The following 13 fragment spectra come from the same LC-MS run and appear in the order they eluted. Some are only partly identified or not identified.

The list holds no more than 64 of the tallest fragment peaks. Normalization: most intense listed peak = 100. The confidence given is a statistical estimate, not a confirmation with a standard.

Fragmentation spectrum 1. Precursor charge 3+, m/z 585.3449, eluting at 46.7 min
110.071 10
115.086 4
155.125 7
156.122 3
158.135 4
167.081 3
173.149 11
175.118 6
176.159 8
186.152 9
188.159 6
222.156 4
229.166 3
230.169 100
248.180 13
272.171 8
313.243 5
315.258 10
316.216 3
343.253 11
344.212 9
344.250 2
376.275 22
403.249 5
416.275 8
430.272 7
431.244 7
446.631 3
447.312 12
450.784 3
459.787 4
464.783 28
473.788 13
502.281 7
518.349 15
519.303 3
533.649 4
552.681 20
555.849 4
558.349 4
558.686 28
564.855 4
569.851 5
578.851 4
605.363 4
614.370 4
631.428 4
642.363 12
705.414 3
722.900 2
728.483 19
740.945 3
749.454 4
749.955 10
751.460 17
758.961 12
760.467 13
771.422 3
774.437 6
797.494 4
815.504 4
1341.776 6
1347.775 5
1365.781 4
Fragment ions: 376.28 y1, 447.31 y2, 518.35 y3, 631.43 y4, 316.22 y4 2+, 728.48 y5, 344.21 b1, 431.24 b2, 502.28 b3, 430.27 b4 2+, 464.78 b5-H3PO4 2+, 569.85 b7-H3PO4 2+, 403.25 a2, 552.68 p-H3PO4 3+, 230.17 tag ion
Top candidate: [TMT6plex]-NSAK[TMT6plex]S[Phospho]PLAAK[TMT6plex] [0.99]

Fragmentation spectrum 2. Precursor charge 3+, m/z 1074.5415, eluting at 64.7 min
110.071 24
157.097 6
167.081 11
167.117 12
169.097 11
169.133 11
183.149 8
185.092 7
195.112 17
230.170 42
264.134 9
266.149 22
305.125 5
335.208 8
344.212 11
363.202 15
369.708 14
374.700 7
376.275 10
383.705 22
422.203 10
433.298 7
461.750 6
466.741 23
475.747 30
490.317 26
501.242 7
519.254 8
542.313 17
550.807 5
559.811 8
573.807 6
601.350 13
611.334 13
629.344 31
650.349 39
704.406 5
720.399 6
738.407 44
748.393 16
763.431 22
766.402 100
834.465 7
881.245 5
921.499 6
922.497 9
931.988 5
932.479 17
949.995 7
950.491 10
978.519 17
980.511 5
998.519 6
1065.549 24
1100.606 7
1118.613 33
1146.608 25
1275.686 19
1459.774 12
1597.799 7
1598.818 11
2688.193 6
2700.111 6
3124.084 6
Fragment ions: 376.28 y1, 433.30 y2, 490.32 y3, 650.35 y4, 763.43 y5, 834.47 y6, 921.50 y7, 978.52 y8, 1065.55 y9, 1275.69 y11, 1459.77 y13, 344.21 b2, 542.31 b4, 629.34 b5, 766.40 b6, 383.71 b6 2+, 950.49 b8, 475.75 b8 2+, 1146.61 b10, 573.81 b10 2+, 611.33 b5-H2O, 748.39 b6-H2O, 374.70 b6-H2O 2+, 932.48 b8-H2O, 466.74 b8-H2O 2+, 601.35 a5, 738.41 a6, 922.50 a8, 1118.61 a10, 157.10 int. PS-CO, 167.08 int. PS-H2O, 167.12 int. PP-CO, 169.10 int. PA, 185.09 int. PS, 195.11 int. PP, 266.15 int. PPA, 363.20 int. PPPA, 110.07 imm H, 230.17 tag ion
Top candidate: [TMT6plex]-GGPTSHPSPVPPPASS[Phospho]PSPLSGSALC[Carbamidomethyl]GGK[TMT6plex] [0.75]; else [TMT6plex]-GGPTSHPSPVPPPAS[Phospho]SPSPLSGSALC[Carbamidomethyl]GGK[TMT6plex] [0.15]; else [TMT6plex]-GGPTSHPSPVPPPASSPS[Phospho]PLSGSALC[Carbamidomethyl]GGK[TMT6plex] [0.05]
The site of the modification is ambiguous.

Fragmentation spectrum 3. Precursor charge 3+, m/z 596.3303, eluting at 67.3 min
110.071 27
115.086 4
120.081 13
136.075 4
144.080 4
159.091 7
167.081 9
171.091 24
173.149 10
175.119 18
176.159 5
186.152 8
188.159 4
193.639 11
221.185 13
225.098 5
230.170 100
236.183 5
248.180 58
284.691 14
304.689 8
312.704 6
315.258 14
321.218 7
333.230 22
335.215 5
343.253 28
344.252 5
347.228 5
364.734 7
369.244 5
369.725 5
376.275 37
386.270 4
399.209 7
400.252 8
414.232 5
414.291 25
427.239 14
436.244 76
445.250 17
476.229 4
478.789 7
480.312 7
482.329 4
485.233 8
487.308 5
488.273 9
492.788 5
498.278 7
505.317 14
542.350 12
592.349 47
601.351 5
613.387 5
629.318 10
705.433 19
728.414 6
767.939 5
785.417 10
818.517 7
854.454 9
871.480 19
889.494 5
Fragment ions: 376.28 y1, 505.32 y2, 592.35 y3, 705.43 y4, 818.52 y5, 386.27 b1, 193.64 b1 2+, 485.23 b6 2+, 487.31 y2-H2O, 482.33 b2-NH3, 284.69 b3-H3PO4 2+, 335.22 b4-H3PO4 2+, 871.48 b6-H3PO4, 436.24 b6-H3PO4 2+, 476.23 b6-H2O 2+, 492.79 b7-H3PO4 2+, 230.17 tag ion
Top candidate: [TMT6plex]-RIS[Phospho]TSDILSEK[TMT6plex] [0.95]

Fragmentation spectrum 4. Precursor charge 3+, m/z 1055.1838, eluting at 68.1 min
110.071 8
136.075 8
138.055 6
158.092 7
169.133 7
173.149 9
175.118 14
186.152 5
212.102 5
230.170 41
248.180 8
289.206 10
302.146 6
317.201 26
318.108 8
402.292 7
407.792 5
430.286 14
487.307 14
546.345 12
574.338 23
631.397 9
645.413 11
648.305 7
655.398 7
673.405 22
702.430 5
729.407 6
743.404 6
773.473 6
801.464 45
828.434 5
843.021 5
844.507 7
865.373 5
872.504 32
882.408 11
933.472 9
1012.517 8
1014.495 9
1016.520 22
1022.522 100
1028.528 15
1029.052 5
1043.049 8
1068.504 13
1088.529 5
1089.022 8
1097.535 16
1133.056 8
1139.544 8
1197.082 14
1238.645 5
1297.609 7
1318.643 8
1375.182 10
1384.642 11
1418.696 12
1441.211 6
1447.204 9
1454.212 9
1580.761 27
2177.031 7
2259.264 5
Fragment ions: 175.12 y1, 648.31 y8, 882.41 y10, 1068.50 y12, 1139.54 y13, 1297.61 y15, 1384.64 y16, 1580.76 y18, 1014.50 y22 2+, 317.20 b1, 430.29 b2, 487.31 b3, 574.34 b4, 673.41 b5, 801.46 b6, 872.50 b7, 158.09 y1-NH3, 302.15 y3-NH3, 865.37 y10-NH3, 1097.54 y24-H3PO4 2+, 1197.08 y26-H3PO4 2+, 1318.64 y29-H3PO4 2+, 1375.18 y30-H3PO4 2+, 655.40 b5-H2O, 743.40 b13-H3PO4 2+, 1043.05 b20-H3PO4 2+, 1133.06 b21-NH3 2+, 289.21 a1, 402.29 a2, 546.35 a4, 645.41 a5, 773.47 a6, 844.51 a7, 1022.52 p-H3PO4 3+, 136.08 imm Y, 230.17 tag ion
Top candidate: [TMT6plex]-SLGSVQAPS[Phospho]YGARPVSSAASVYAGAGGSGSR [0.99]

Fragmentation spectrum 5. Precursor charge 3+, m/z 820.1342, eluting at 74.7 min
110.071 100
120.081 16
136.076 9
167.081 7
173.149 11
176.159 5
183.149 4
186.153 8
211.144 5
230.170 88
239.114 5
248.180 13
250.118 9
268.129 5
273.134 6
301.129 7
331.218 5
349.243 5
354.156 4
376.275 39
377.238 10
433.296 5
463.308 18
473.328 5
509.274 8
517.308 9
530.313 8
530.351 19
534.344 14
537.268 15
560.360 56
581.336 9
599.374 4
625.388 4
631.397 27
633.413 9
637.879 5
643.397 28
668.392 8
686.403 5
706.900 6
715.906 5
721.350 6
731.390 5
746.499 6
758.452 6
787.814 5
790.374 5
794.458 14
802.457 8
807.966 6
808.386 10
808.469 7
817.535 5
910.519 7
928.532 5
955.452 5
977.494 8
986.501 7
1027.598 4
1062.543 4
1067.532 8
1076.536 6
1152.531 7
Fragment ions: 376.28 y1, 463.31 y2, 534.34 y3, 633.41 y4, 746.50 y5, 817.54 y6, 517.31 b8 2+, 581.34 b9 2+, 637.88 b10 2+, 715.91 b12-H3PO4 2+, 807.97 b14-H3PO4 2+, 110.07 imm H, 230.17 tag ion, 808.47 b14-H3PO4 2+ isotope
Top candidate: [TMT6plex]-GGVRPVTHQLSS[Phospho]LALVASK[TMT6plex] [0.55]; else [TMT6plex]-GGVRPVTHQLS[Phospho]SLALVASK[TMT6plex] [0.40]
The site of the modification is ambiguous.

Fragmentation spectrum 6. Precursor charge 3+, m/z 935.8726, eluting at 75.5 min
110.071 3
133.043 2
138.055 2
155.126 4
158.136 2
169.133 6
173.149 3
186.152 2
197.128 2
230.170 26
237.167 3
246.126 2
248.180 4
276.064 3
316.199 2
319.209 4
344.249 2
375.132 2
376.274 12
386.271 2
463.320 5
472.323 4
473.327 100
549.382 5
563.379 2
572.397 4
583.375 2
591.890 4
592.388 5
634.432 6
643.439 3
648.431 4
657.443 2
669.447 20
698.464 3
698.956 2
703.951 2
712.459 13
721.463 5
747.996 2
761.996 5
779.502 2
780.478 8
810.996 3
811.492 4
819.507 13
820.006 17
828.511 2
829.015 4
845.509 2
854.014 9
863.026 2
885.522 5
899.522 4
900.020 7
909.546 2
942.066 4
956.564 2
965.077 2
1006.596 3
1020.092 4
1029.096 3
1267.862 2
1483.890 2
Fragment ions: 376.27 y1, 473.33 y2, 237.17 y2 2+, 572.40 y3, 669.45 y4, 386.27 b1, 780.48 y5-NH3, 463.32 b4-H3PO4 2+, 563.38 b6-H3PO4 2+, 591.89 b7-H3PO4 2+, 648.43 b8-H3PO4 2+, 712.46 b9-H3PO4 2+, 762.00 b10-H3PO4 2+, 819.51 b11-H3PO4 2+, 899.52 b12-H3PO4 2+, 1020.09 b14-H3PO4 2+, 169.13 int. PV-CO, 197.13 int. PV, 276.06 int. DC[Carbamidomethyl], 375.13 int. VDC[Carbamidomethyl], 133.04 imm C(cam), 230.17 tag ion, 592.39 b7-H3PO4 2+ isotope, 820.01 b11-H3PO4 2+ isotope, 900.02 b12-H3PO4 2+ isotope
Top candidate: [TMT6plex]-RK[TMT6plex]LS[Phospho]SIGIQVDC[Carbamidomethyl]IQPVPK[TMT6plex] [0.70]; else [TMT6plex]-RK[TMT6plex]LSS[Phospho]IGIQVDC[Carbamidomethyl]IQPVPK[TMT6plex] [0.25]
The site of the modification is ambiguous.

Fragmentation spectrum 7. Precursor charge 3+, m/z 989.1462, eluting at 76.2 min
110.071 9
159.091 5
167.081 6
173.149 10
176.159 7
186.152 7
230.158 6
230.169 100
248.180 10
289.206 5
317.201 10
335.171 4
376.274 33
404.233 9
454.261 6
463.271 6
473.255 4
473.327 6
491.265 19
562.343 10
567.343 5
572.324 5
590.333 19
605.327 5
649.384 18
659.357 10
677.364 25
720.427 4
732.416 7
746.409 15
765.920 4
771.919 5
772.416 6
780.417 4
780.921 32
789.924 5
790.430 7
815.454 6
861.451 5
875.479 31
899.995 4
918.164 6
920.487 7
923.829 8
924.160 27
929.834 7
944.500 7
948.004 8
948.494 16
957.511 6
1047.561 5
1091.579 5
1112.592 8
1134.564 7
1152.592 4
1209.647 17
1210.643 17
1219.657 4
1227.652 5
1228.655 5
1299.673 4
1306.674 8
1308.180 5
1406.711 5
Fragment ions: 376.27 y1, 649.38 y3, 875.48 y5, 317.20 b1, 404.23 b2, 491.27 b3, 590.33 b4, 677.36 b5, 861.45 b7, 1134.56 b9, 746.41 b10 2+, 944.50 y6-H3PO4, 1112.59 y8-H3PO4, 1209.65 y9-H3PO4, 605.33 y9-H3PO4 2+, 473.26 b3-H2O, 572.32 b4-H2O, 659.36 b5-H2O, 780.92 b11-H3PO4 2+, 289.21 a1, 463.27 a3, 815.45 int. PSSWK[TMT6plex], 159.09 imm W, 230.17 tag ion, 1210.64 y9-H3PO4 isotope
Top candidate: [TMT6plex]-SSSVSPSSWK[TMT6plex]S[Phospho]PPAS[Phospho]PESWK[TMT6plex] [0.99]

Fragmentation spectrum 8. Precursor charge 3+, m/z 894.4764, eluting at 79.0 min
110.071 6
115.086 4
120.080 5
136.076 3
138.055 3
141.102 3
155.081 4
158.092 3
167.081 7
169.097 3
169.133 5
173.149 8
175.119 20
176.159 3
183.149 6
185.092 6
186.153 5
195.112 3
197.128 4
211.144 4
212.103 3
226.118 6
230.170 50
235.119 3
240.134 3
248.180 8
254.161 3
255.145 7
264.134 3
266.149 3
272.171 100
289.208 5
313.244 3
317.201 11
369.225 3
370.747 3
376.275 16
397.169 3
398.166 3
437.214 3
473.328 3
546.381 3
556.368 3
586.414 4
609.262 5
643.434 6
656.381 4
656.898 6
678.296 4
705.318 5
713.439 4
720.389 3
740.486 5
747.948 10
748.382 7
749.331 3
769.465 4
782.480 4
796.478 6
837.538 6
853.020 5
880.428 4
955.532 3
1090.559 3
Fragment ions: 376.28 y1, 586.41 y3, 643.43 y4, 740.49 y5, 370.75 y5 2+, 837.54 y6, 317.20 b1, 705.32 b4-H2O, 289.21 a1, 230.17 tag ion
Top candidate: [TMT6plex]-SPQT[Phospho]PSQMVPLPSANPPGPLK[TMT6plex] [0.55]; else [TMT6plex]-S[Phospho]PQTPSQMVPLPSANPPGPLK[TMT6plex] [0.15]; else [TMT6plex]-SPQTPSQMVPLPS[Phospho]ANPPGPLK[TMT6plex] [0.10]; else [TMT6plex]-SPQTPS[Phospho]QMVPLPSANPPGPLK[TMT6plex] [0.05]
The site of the modification is ambiguous.

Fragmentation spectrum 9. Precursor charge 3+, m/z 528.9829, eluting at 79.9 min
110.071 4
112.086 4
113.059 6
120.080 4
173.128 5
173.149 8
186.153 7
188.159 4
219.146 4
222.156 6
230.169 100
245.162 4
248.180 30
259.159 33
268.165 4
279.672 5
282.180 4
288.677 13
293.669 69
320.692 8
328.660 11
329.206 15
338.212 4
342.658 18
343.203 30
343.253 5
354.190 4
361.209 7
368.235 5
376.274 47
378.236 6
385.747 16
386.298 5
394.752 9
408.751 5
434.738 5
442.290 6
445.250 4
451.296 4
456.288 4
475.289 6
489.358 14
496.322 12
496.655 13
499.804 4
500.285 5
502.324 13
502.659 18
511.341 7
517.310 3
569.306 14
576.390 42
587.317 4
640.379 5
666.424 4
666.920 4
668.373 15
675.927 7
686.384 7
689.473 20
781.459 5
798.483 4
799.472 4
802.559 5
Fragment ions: 376.27 y1, 489.36 y2, 576.39 y3, 689.47 y4, 802.56 y5, 361.21 b1, 517.31 b2, 259.16 b2 2+, 342.66 b3 2+, 500.29 b2-NH3, 293.67 b3-H3PO4 2+, 343.20 b4-H3PO4 2+, 798.48 b5-H3PO4, 456.29 b6-H3PO4 2+, 499.80 b7-H3PO4 2+, 496.32 p-H3PO4 3+, 112.09 imm R-NH3, 230.17 tag ion, 496.66 p-H3PO4 3+ isotope
Top candidate: [TMT6plex]-MRS[Phospho]VLISLK[TMT6plex] [0.99]

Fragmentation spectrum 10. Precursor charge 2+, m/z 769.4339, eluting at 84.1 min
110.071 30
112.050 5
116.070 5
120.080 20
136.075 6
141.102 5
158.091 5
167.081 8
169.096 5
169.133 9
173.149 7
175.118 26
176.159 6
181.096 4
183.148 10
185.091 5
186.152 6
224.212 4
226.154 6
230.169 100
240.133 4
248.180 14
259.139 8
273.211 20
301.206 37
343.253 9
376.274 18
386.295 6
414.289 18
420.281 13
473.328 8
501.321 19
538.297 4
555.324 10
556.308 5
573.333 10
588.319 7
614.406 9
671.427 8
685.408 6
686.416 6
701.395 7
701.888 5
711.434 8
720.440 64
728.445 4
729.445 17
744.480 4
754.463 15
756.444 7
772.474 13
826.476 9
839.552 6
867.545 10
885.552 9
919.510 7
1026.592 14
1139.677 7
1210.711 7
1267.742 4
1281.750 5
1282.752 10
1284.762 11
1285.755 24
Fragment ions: 175.12 y1, 573.33 y5, 686.42 y6, 301.21 b1, 414.29 b2, 501.32 b3, 614.41 b4, 671.43 b5, 158.09 y1-NH3, 259.14 y2-NH3, 555.32 y5-H2O, 556.31 y5-NH3, 826.48 y8-H3PO4, 1026.59 y10-H3PO4, 1139.68 y11-H3PO4, 754.46 b6-H3PO4, 867.55 b7-H3PO4, 273.21 a1, 386.30 a2, 473.33 a3, 720.44 p-H3PO4 2+, 167.08 int. PS-H2O, 185.09 int. PS, 230.17 tag ion
Top candidate: [TMT6plex]-ALSLGT[Phospho]IPSLTR [0.90]; else [TMT6plex]-ALSLGTIPS[Phospho]LTR [0.10]
The site of the modification is ambiguous.

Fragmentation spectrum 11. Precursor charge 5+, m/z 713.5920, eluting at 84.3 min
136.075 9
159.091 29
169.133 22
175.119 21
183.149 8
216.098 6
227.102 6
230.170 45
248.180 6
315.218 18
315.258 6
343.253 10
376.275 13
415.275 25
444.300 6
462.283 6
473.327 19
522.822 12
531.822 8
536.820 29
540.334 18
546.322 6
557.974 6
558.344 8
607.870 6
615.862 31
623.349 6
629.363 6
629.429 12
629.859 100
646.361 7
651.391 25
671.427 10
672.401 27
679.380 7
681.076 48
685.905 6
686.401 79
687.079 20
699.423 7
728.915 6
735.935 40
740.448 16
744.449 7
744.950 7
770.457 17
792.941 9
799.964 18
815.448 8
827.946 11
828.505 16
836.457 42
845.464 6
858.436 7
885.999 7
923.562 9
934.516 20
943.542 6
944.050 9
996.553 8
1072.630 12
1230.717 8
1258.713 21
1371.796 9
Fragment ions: 175.12 y1, 629.43 y3, 315.22 y3 2+, 343.25 b1, 1072.63 b7, 536.82 b7 2+, 1258.71 b8, 629.86 b8 2+, 1371.80 b9, 686.40 b9 2+, 735.94 b10 2+, 799.96 b11 2+, 923.56 y7-H3PO4, 462.28 y7-H3PO4 2+, 540.33 y8-H3PO4 2+, 679.38 y10-H3PO4 2+, 728.92 y11-H3PO4 2+, 792.94 y13-H3PO4 2+, 836.46 y14-H3PO4 2+, 886.00 y15-H3PO4 2+, 934.52 y16-H3PO4 2+, 315.26 a1, 1230.72 a8, 216.10 int. SGA, 227.10 int. PE, 136.08 imm Y, 159.09 imm W, 230.17 tag ion
Top candidate: [TMT6plex]-LIRPEYAWIVQPVSGAVYDRPGAS[Phospho]PK[TMT6plex]R [0.99]

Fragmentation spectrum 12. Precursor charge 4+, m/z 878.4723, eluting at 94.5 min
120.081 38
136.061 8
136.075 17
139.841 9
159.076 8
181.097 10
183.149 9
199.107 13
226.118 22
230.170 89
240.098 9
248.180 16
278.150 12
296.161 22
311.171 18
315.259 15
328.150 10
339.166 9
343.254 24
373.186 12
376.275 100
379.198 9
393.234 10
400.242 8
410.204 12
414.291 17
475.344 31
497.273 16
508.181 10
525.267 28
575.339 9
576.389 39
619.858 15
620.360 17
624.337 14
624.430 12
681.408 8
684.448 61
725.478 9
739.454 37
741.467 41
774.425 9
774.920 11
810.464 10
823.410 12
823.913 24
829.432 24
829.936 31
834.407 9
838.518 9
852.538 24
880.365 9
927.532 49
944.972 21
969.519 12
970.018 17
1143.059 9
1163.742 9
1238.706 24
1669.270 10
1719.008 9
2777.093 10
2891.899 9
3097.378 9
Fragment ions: 376.28 y1, 475.34 y2, 576.39 y3, 739.45 y4, 852.54 y5, 343.25 b1, 684.45 b4, 741.47 b5, 838.52 b6, 944.97 b15 2+, 1238.71 b10-H3PO4, 619.86 b10-H3PO4 2+, 823.41 b13-H2O 2+, 969.52 b16-H3PO4 2+, 315.26 a1, 159.08 int. TG, 181.10 int. TP-H2O, 199.11 int. TP, 226.12 int. PQ, 278.15 int. PPT-H2O, 296.16 int. PPT, 328.15 int. PET, 373.19 int. PQF, 525.27 int. PPTTGA, 120.08 imm F, 136.08 imm Y, 230.17 tag ion, 620.36 b10-H3PO4 2+ isotope, 970.02 b16-H3PO4 2+ isotope
Top candidate: [TMT6plex]-LLLDGPPPHS[Phospho]PETPQFPPTTGAVLYTVK[TMT6plex] [0.90]
Probable co-eluting peptide: [TMT6plex]-LAPITSDPTEATAVGAVEASFK[TMT6plex] (3+, m/z 878.48): 414.29 b2, 624.43 b4, 681.41 y4, 725.48 b5, 927.53 b7

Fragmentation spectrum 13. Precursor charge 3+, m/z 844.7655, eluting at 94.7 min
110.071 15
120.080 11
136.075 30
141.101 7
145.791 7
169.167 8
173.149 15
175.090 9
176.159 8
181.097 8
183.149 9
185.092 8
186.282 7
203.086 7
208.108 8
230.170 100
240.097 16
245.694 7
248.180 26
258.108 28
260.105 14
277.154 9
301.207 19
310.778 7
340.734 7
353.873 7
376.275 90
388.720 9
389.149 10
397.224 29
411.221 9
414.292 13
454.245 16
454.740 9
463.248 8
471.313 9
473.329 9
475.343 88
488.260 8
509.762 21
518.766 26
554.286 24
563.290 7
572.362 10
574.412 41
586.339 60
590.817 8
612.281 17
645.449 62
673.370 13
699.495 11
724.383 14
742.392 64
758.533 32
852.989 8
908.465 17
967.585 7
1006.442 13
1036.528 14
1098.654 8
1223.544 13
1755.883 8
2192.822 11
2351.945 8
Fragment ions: 376.28 y1, 475.34 y2, 574.41 y3, 645.45 y4, 758.53 y5, 301.21 b1, 414.29 b2, 471.31 b3, 586.34 b4, 673.37 b5, 1223.54 b10, 742.39 b6-H3PO4, 1006.44 b8-H2O, 175.09 int. AM-CO, 185.09 int. PS, 203.09 int. AM, 240.10 int. QE-H2O, 258.11 int. QE, 260.11 int. MQ, 277.15 int. YI, 389.15 int. MQE, 136.08 imm Y, 230.17 tag ion
Top candidate: [TMT6plex]-ALGDSS[Phospho]PSQAMQEYIAVVK[TMT6plex] [0.98]

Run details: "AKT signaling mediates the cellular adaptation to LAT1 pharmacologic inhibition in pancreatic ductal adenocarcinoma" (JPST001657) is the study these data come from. The specimen is from Homo sapiens. enzyme=trypsin. Data were collected on Q Exactive.